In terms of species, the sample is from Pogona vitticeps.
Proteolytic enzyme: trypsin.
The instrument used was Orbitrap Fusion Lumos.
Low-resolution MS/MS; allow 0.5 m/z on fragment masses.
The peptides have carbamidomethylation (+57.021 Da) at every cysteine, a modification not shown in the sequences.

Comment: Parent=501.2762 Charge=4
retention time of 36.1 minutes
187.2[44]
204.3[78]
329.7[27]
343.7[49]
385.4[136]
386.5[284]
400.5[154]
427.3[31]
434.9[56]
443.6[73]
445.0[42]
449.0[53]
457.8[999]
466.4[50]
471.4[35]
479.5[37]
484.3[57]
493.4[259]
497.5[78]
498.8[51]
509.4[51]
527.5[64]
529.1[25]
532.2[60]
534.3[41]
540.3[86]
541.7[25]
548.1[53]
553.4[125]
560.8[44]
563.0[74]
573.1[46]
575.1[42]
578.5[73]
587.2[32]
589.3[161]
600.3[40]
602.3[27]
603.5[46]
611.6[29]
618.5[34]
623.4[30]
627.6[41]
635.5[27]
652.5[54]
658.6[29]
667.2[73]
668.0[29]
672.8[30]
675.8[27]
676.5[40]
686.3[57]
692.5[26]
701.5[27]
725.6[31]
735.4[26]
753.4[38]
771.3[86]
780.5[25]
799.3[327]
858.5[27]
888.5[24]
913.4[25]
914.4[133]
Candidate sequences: {"VREPAVQQHVKETDPIR": "secure"}
Modified residues: none
Precursor mass error: +0.1 ppm
Matched intensity: 11%
Backbone bonds with an ion: 4 of 16
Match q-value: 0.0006
Precursor neutral mass: 2001.076 Da
Explained peaks: y3 or b3 (385.4); y14^3+ or b14^3+ (540.3); b5 (553.4); b6 (652.5); b7 (780.5); b16^2+ (914.4)